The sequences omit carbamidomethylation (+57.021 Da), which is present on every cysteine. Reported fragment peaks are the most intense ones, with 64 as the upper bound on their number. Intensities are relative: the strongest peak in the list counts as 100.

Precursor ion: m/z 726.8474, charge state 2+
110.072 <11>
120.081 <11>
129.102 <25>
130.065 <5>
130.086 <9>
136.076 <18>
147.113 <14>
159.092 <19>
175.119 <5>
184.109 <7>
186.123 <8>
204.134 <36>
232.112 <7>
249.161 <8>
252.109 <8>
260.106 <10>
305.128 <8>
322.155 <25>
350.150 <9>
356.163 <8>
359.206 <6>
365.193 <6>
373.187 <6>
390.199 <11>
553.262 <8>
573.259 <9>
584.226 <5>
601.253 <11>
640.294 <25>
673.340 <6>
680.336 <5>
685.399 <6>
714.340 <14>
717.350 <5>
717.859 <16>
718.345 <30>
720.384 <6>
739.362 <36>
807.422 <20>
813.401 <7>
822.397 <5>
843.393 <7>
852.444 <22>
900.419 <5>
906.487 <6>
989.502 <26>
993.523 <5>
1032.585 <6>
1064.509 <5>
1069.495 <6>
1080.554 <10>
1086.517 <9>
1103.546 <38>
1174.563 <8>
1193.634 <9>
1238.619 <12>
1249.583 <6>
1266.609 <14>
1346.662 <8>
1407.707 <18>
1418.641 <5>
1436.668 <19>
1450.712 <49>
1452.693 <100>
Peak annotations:
y1 +K	147.113
y2 +G	204.134
y4 +GE	390.199
y5 +Y	553.262
y6 +S	640.294
y7 +V	739.362
y8 +I	852.444
y9 +H	989.502
y10 +N	1103.546
y11 +Y	1266.609
b2 +WY	350.150
b4 +NH	601.253
b5 +I	714.340
b6 +V	813.401
y1-H2O	129.102
y1-NH3	130.086
y2-H2O	186.123
y10-NH3	1086.517
b4-NH3	584.226
a2	322.155
a4	573.259
parent	1452.693
int NH	252.109
int NHI	365.193
imm H	110.072
imm Y	136.076
imm W	159.092
Leading candidate: WYNHIVSYGEGK, 99%
Modified residues: none
Mass error: -2.1 ppm
Matched intensity: 59%
Bonds covered: 10 of 11
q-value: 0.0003
Measured neutral mass: 1451.680 Da

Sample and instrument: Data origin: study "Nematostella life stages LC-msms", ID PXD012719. This sample is of Nematostella vectensis origin. The enzyme used for digestion was trypsin. Note that the instrument was Q Exactive. The software merged each recognised isotope cluster into one peak at charge 1.